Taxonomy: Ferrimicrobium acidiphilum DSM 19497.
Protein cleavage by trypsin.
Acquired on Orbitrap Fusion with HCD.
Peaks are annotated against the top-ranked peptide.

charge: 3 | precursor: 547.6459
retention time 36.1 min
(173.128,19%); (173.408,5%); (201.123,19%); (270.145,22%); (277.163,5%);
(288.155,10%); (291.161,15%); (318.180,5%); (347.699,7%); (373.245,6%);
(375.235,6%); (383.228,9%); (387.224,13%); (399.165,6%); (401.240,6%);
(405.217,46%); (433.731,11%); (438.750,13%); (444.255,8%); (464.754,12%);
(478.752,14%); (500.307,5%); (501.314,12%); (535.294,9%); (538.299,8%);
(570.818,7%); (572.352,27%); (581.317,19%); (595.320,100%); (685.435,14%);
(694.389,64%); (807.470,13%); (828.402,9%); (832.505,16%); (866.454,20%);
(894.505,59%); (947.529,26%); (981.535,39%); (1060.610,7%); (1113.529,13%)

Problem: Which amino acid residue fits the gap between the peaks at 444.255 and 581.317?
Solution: Gap of 137.062 observed, consistent with residue mass 137.059 for histidine (H).

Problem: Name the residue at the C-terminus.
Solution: R, arginine.

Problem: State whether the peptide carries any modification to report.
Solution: No modification to report.

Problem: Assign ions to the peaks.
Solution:
mz,ion
501.314,y4
572.352,y5
685.435,y6
832.505,y7
947.529,y8
1060.610,y9
444.255,b4
581.317,b5
291.161,b5²⁺
347.699,b6²⁺
405.217,b7²⁺
478.752,b8²⁺
535.294,b9²⁺
570.818,b10²⁺
173.128,internal-SL-CO
201.123,internal-SL
270.145,internal-SLS-H2O
288.155,internal-SLS

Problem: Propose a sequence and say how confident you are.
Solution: RSLSHLDFLAINVR
Confidence in the match: 0.99

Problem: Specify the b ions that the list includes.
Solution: b4, b5, b6, b7, b8, b9 and b10.

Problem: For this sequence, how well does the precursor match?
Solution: That is an error of 0.0 ppm, since the calculated m/z is 547.6459.

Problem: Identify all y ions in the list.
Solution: y4, y5, y6, y7, y8 and y9.

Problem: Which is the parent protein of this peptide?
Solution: 50S ribosomal protein L25 (rplY, A0A0D8FUX0), residues 84 to 97.